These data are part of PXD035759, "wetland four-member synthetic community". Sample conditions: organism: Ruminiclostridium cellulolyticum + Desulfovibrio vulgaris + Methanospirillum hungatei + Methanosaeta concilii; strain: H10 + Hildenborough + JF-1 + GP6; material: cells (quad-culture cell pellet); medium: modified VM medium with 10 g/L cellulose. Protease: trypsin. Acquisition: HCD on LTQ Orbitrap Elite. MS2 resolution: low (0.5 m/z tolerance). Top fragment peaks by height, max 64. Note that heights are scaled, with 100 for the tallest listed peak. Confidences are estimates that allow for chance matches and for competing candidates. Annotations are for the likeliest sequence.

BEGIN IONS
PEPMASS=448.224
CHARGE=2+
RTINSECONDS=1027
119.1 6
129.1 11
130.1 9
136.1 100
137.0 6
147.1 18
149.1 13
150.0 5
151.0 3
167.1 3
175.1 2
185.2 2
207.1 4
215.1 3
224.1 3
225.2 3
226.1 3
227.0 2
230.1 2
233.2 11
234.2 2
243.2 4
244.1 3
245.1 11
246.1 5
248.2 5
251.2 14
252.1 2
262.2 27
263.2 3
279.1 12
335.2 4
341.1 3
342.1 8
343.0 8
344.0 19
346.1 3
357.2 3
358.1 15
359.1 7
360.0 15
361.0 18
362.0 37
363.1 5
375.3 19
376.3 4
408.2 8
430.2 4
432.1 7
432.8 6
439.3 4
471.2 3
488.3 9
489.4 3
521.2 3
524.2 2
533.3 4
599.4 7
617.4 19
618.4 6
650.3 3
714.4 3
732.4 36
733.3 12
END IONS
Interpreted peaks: {"y1-18": 129.1, "y1": 147.1, "y2-17": 245.1, "a2": 251.2, "y2": 262.2, "b2": 279.1, "y3": 375.3, "y3 M+1": 376.3, "b3": 408.2, "y4": 488.3, "y4 M+1": 489.4, "b4": 521.2, "y5-18": 599.4, "y5": 617.4, "y5 M+1": 618.4, "y6-18": 714.4, "y6": 732.4, "y6 M+1": 733.3}
What it could be:
1. YDEIIDK - 0.99
PTMs: none; Chemical formula: C40H62N8O15; Share of listed intensity explained: 37%; Backbone bonds with an ion: 6 of 6; Observed mass: 894.433 Da